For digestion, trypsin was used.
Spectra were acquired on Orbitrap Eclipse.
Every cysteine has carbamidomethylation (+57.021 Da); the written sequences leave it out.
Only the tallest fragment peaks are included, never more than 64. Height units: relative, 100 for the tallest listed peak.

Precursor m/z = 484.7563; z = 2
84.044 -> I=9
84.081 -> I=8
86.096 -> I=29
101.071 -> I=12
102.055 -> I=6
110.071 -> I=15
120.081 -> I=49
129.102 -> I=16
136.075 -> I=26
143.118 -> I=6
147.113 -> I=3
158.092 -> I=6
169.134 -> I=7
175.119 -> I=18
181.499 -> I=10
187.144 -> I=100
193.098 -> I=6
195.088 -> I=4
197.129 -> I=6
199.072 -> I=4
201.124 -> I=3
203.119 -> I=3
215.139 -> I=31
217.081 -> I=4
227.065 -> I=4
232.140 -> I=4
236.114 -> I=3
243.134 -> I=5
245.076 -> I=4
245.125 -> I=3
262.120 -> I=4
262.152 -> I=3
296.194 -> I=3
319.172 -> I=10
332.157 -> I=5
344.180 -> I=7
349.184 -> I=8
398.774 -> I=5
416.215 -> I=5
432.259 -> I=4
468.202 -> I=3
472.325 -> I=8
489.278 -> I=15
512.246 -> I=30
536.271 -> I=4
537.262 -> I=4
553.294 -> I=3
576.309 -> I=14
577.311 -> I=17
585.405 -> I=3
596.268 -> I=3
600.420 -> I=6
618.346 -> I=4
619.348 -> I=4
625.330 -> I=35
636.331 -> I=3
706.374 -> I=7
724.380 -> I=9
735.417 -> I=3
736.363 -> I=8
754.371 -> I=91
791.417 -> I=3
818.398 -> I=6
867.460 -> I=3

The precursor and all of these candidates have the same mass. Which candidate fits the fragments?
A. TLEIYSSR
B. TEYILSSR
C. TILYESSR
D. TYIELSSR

A, sequence TLEIYSSR.

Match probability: 0.99
Explained peaks:
* 187.144 = a2+
* 754.371 = y6+
* 625.330 = y5+
* 215.139 = b2+
* 512.246 = y4+
* 86.096 = imm(L/I)
* 136.075 = imm(Y)
* 175.119 = y1+
* 84.044 = imm(E-H2O)
* 349.184 = y3+
* 736.363 = y6-H2O+
* 344.180 = b3+
* 197.129 = b2-H2O+
* 102.055 = imm(E)
* 158.092 = y1-NH3+
* 243.134 = internal LE
* 332.157 = y3-NH3+
* 245.125 = y2-NH3+
* 262.152 = y2+
* 867.460 = y7+
Probably mixed in: EDFSGLSGR (2+), giving y2+ 232.140, b2+ 245.076, y3+ 319.172, y4+ 432.259, y5+ 489.278, y6+ 576.309